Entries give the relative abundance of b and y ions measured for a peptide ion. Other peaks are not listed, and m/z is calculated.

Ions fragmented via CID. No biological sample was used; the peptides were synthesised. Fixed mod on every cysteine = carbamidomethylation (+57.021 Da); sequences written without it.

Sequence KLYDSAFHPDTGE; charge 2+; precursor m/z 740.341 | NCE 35
242.186, 20 (b2)
306.130, 60 (y3)
405.250, 30 (b3)
421.157, 10 (y4)
481.740, 30 (b8^2+)
518.209, 699 (y5)
520.277, 210 (b4)
587.780, 270 (b10^2+)
607.309, 30 (b5)
619.752, 10 (y11^2+)
638.304, 140 (b11^2+)
655.268, 170 (y6)
666.815, 210 (b12^2+)
676.294, 50 (y12^2+)
678.346, 50 (b6)
802.337, 70 (y7)
825.414, 180 (b7)
873.374, 60 (y8)
960.406, 320 (y9)
962.473, 999 (b8)
1059.526, 10 (b9)
1075.433, 120 (y10)
1174.553, 40 (b10)
1238.496, 230 (y11)
1351.580, 130 (y12)

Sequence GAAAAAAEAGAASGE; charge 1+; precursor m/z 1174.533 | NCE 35
413.214, 30 (b6)
484.251, 50 (b7)
562.247, 70 (y7)
613.294, 180 (b8)
684.331, 320 (b9)
691.289, 60 (y8)
741.353, 320 (b10)
762.326, 70 (y9)
812.390, 789 (b11)
833.364, 80 (y10)
883.427, 999 (b12)
904.401, 30 (y11)
970.459, 729 (b13)
975.438, 30 (y12)
1027.480, 190 (b14)
1046.475, 50 (y13)

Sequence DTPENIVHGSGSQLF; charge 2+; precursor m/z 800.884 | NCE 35
279.170, 50 (y2)
407.229, 20 (y3)
443.177, 10 (b4)
494.261, 20 (y4)
551.282, 20 (y5)
554.257, 90 (b11^2+)
557.220, 10 (b5)
597.773, 20 (b12^2+)
638.314, 10 (y6)
644.320, 70 (y12^2+)
661.802, 130 (b13^2+)
670.304, 70 (b6)
692.846, 929 (y13^2+)
695.336, 100 (y7)
718.344, 999 (b14^2+)
743.370, 40 (y14^2+)
769.373, 80 (b7)
832.395, 120 (y8)
906.432, 50 (b8)
931.463, 120 (y9)
963.453, 10 (b9)
1044.547, 40 (y10)
1050.485, 100 (b10)
1107.506, 50 (b11)
1158.590, 40 (y11)
1194.539, 50 (b12)
1322.597, 140 (b13)
1384.686, 20 (y13)

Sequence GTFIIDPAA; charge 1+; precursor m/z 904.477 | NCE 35
258.145, 20 (y3)
306.145, 30 (b3)
373.172, 140 (y4)
419.229, 220 (b4)
486.256, 80 (y5)
532.313, 330 (b5)
599.340, 40 (y6)
647.340, 999 (b6)
744.393, 60 (b7)
746.408, 80 (y7)
815.430, 549 (b8)

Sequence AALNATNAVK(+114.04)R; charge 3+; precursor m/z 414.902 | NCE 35
143.081, 50 (b2)
175.119, 10 (y1)
256.166, 30 (b3)
258.666, 20 (y3^2+)
294.185, 20 (y4^2+)
351.206, 30 (y5^2+)
370.208, 20 (b4)
401.730, 70 (y6^2+)
417.257, 10 (y2)
437.249, 90 (y7^2+)
441.246, 10 (b5)
494.270, 350 (y8^2+)
516.325, 60 (y3)
542.293, 110 (b6)
550.812, 999 (y9^2+)
586.331, 90 (y10^2+)
587.362, 20 (y4)
656.336, 20 (b7)
701.405, 20 (y5)
727.373, 20 (b8)

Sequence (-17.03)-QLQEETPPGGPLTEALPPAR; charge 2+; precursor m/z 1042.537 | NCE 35
343.209, 10 (y3)
353.182, 20 (b3)
440.262, 999 (y4)
482.225, 40 (b4)
532.809, 20 (y10^2+)
553.346, 50 (y5)
561.319, 10 (y11^2+)
589.830, 60 (y12^2+)
611.267, 50 (b5)
624.383, 50 (y6)
638.356, 20 (y13^2+)
686.883, 829 (y14^2+)
712.315, 270 (b6)
737.407, 80 (y15^2+)
753.425, 70 (y7)
801.928, 20 (y16^2+)
809.368, 60 (b7)
854.473, 50 (y8)
866.449, 50 (y17^2+)
906.420, 40 (b8)
930.479, 60 (y18^2+)
963.442, 40 (b9)
967.557, 30 (y9)
987.021, 60 (y19^2+)
1020.463, 170 (b10)
1064.610, 80 (y10)
1117.516, 20 (b11)
1121.631, 40 (y11)
1178.653, 40 (y12)
1230.600, 30 (b12)
1275.706, 60 (y13)
1331.648, 50 (b13)
1372.758, 589 (y14)
1460.690, 40 (b14)
1473.806, 50 (y15)
1531.728, 130 (b15)
1644.812, 779 (b16)
1909.954, 20 (b19)

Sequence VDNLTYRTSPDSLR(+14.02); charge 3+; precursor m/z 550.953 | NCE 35
189.135, 10 (y1)
215.103, 90 (b2)
301.169, 280 (y5^2+)
302.219, 10 (y2)
329.146, 110 (b3)
344.685, 30 (y6^2+)
389.251, 70 (y3)
431.725, 30 (b7^2+)
442.230, 150 (b4)
473.259, 200 (y8^2+)
482.248, 40 (b8^2+)
504.278, 70 (y4)
525.764, 430 (b9^2+)
543.277, 40 (b5)
554.791, 20 (y9^2+)
574.291, 20 (b10^2+)
601.330, 739 (y5)
605.315, 849 (y10^2+)
631.804, 20 (b11^2+)
661.857, 290 (y11^2+)
688.362, 70 (y6)
706.341, 10 (b6)
718.878, 999 (y12^2+)
776.392, 490 (y13^2+)
789.410, 70 (y7)
862.442, 10 (b7)
963.489, 20 (b8)
1050.521, 80 (b9)

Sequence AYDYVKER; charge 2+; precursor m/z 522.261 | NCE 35
175.119, 80 (y1)
235.108, 180 (b2)
304.162, 170 (y2)
347.698, 180 (y5^2+)
350.135, 350 (b3)
405.211, 789 (y6^2+)
432.257, 450 (y3)
486.743, 450 (y7^2+)
513.198, 400 (b4)
531.325, 410 (y4)
612.266, 110 (b5)
694.388, 539 (y5)
740.361, 10 (b6)
809.415, 999 (y6)
869.404, 100 (b7)
972.479, 20 (y7)

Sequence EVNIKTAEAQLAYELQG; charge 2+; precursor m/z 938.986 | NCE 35
317.182, 70 (y3)
343.161, 20 (b3)
446.225, 80 (y4)
456.245, 60 (b4)
542.785, 10 (b10^2+)
584.340, 60 (b5)
599.327, 30 (b11^2+)
609.288, 200 (y5)
634.846, 40 (b12^2+)
680.325, 150 (y6)
685.388, 40 (b6)
711.367, 50 (y13^2+)
716.378, 160 (b13^2+)
756.425, 130 (b7)
767.909, 140 (y14^2+)
780.899, 490 (b14^2+)
793.409, 280 (y7)
824.931, 150 (y15^2+)
837.441, 440 (b15^2+)
874.465, 60 (y16^2+)
885.468, 320 (b8)
901.470, 999 (b16^2+)
921.468, 509 (y8)
956.505, 180 (b9)
992.505, 220 (y9)
1084.563, 310 (b10)
1121.547, 60 (y10)
1192.584, 40 (y11)
1197.647, 310 (b11)
1268.684, 370 (b12)
1293.632, 60 (y12)
1421.727, 80 (y13)
1431.748, 310 (b13)
1534.811, 30 (y14)
1560.790, 190 (b14)
1673.875, 200 (b15)

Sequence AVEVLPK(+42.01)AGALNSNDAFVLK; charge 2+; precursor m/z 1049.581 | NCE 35
300.155, 20 (b3)
359.265, 30 (y3)
399.224, 90 (b4)
506.334, 30 (y4)
512.308, 190 (b5)
546.327, 20 (b11^2+)
577.371, 50 (y5)
596.322, 10 (y11^2+)
603.348, 10 (b12^2+)
609.361, 10 (b6)
624.833, 20 (y12^2+)
646.864, 20 (b13^2+)
660.351, 20 (y13^2+)
692.398, 40 (y6)
703.886, 10 (b14^2+)
745.404, 20 (y14^2+)
761.399, 20 (b15^2+)
779.466, 90 (b7)
793.930, 999 (y15^2+)
796.918, 10 (b16^2+)
806.441, 50 (y7)
850.503, 559 (b8)
870.452, 50 (b17^2+)
893.473, 130 (y8)
900.007, 60 (y17^2+)
907.525, 80 (b9)
919.986, 30 (b18^2+)
964.528, 100 (y18^2+)
976.528, 50 (b19^2+)
978.562, 170 (b10)
1007.516, 250 (y9)
1014.062, 30 (y19^2+)
1091.646, 170 (b11)
1120.600, 150 (y10)
1191.637, 80 (y11)
1205.689, 80 (b12)
1248.658, 460 (y12)
1292.721, 60 (b13)
1319.695, 190 (y13)
1406.764, 20 (b14)
1489.801, 30 (y14)
1521.791, 20 (b15)
1586.854, 909 (y15)
1592.828, 30 (b16)
1699.938, 70 (y16)
1739.896, 60 (b17)
1838.965, 70 (b18)
1952.049, 20 (b19)

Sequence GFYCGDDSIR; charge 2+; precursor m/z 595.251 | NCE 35
175.119, 20 (y1)
205.097, 40 (b2)
288.203, 20 (y2)
368.160, 110 (b3)
375.235, 50 (y3)
411.674, 30 (y7^2+)
490.262, 60 (y4)
493.206, 999 (y8^2+)
528.191, 140 (b4)
566.740, 20 (y9^2+)
585.213, 80 (b5)
605.289, 50 (y5)
662.310, 470 (y6)
700.240, 30 (b6)
815.266, 30 (b7)
822.341, 539 (y7)
902.299, 10 (b8)
985.404, 190 (y8)
1015.383, 40 (b9)